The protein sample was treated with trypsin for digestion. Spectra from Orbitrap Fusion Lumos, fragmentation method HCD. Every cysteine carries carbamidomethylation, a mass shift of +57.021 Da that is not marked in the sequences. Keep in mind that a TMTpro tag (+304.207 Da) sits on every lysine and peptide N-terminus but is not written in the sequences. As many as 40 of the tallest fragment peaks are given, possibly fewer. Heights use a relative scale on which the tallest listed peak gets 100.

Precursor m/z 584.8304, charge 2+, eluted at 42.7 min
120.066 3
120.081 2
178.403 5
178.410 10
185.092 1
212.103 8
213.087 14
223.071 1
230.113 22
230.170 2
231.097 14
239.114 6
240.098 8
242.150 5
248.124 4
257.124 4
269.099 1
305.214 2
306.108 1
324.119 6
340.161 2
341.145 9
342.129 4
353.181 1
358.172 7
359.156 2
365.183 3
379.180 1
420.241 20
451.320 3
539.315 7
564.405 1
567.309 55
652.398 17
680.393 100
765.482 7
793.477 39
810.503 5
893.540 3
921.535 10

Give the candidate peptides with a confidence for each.
* DFLLQQT [0.99]

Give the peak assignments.
- 120.066: y1
- 120.081: imm F
- 230.113: y2-H2O
- 231.097: y2-NH3
- 242.150: internal LQ
- 248.124: y2
- 257.124: internal QQ
- 305.214: intact tag
- 358.172: y3-H2O
- 359.156: y3-NH3
- 420.241: b1
- 539.315: a2
- 567.309: b2
- 652.398: a3
- 680.393: b3
- 765.482: a4
- 793.477: b4
- 893.540: a5
- 921.535: b5

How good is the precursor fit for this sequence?
The mass error is +0.2 ppm, as the calculated m/z is 584.8303.

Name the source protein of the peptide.
Lactoylglutathione lyase (GLO1, Q04760), residues 29 to 35.

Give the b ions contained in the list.
b1, b2, b3, b4 and b5.

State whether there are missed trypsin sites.
Count: 0.